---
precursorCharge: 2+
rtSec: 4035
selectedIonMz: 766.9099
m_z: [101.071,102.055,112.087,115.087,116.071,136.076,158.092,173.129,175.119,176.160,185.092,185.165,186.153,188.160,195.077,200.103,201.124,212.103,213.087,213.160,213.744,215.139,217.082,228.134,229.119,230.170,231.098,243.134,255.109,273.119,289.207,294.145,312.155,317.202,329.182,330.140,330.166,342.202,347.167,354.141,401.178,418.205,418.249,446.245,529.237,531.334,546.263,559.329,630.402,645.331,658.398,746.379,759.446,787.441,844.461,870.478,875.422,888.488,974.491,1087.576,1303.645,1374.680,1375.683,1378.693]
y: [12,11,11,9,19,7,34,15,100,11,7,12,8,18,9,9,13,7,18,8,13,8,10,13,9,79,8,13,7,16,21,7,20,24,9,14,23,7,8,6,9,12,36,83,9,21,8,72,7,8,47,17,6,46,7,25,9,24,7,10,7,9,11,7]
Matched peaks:
175.119  y_1
347.167  y_3
418.205  y_4
546.263  y_5
645.331  y_6
746.379  y_7
875.422  y_8
974.491  y_9
1087.576  y_10
317.202  b_1
446.245  b_2
559.329  b_3
658.398  b_4
787.441  b_5
888.488  b_6
158.092  y_1-NH3
273.119  y_2-NH3
330.140  y_3-NH3
401.178  y_4-NH3
529.237  y_5-NH3
870.478  b_6-H2O
289.207  a_1
418.249  a_2
531.334  a_3
630.402  a_4
759.446  a_5
173.129  internal-TV-CO
185.165  internal-LV-CO
200.103  internal-QA
201.124  internal-TV
213.087  internal-ET-H2O
213.160  internal-LV
215.139  internal-EL-CO
228.134  internal-VQ
229.119  internal-VE
231.098  internal-ET
243.134  internal-EL
312.155  internal-VET-H2O
329.182  internal-TVQ
330.166  internal-VET
342.202  internal-ELV
101.071  Imm-Q
102.055  Imm-E
112.087  Imm-R-NH3
230.170  tag ion
Call: [TMT6plex]-SELVETVQAGDR [confident, 99%]
Calculated monoisotopic mass: 1531.8045 Da; Precursor error: +0.5 ppm; Cleavages seen: 10 of 11; Protein match: DNA replication licensing factor Mcm6 (Mcm6, Q9V461); Taxon: Drosophila melanogaster; Observed mass: 1531.805 Da

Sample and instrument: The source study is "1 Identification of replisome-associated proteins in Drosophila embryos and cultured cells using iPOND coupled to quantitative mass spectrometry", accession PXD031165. The sample is from Drosophila melanogaster. Peptides were produced with trypsin as the protease. Fragmentation | HCD.